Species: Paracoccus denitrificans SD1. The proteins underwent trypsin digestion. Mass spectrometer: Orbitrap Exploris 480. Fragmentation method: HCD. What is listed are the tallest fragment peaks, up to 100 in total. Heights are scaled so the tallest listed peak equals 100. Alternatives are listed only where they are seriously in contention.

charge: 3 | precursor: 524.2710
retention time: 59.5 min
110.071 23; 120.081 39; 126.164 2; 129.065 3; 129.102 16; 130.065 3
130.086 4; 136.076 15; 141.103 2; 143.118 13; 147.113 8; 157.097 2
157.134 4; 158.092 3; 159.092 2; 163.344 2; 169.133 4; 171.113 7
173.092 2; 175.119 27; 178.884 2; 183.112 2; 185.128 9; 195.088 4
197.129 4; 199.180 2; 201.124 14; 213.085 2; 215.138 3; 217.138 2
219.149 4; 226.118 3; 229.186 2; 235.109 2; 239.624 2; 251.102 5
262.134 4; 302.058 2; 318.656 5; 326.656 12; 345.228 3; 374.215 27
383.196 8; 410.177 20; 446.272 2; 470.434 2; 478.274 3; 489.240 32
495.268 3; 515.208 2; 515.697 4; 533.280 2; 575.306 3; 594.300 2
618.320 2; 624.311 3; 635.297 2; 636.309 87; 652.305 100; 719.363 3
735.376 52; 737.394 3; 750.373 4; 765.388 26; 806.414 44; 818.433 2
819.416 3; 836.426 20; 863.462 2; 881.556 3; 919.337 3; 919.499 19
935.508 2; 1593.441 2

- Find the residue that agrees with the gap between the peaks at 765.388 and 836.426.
  It works out to 71.038, which fits alanine (A) (residue mass 71.037).

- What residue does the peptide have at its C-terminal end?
  Arginine (R).

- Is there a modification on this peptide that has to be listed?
  None to report.

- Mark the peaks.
  175.119  y1
374.215  y3
489.240  y4
636.309  y5
318.656  y5^2+
735.376  y6
806.414  y7
919.499  y8
195.088  b2
410.177  b4
262.134  b5^2+
652.305  b6
326.656  b6^2+
765.388  b7
383.196  b7^2+
836.426  b8
158.092  y1-NH3
624.311  a6
737.394  a7
143.118  internal-AV-CO
157.134  internal-IA-CO
171.113  internal-AV
185.128  internal-IA
110.071  imm(H)
120.081  imm(F)

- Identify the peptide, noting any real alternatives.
  HGTNLEIAVFDQAR [99%]

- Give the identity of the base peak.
  m/z 652.305 = b6; the first 6 residues (HGTNLE), charge 1+.

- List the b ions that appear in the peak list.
  b2, b4, b5, b6, b7 and b8.

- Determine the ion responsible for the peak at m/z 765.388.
  m/z 765.388 is assigned as b7, that is, the first 7 residues (HGTNLEI), charge 1+.

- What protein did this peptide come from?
  ABC transporter related protein (Pden_3652, A1B875), residues 341 to 354.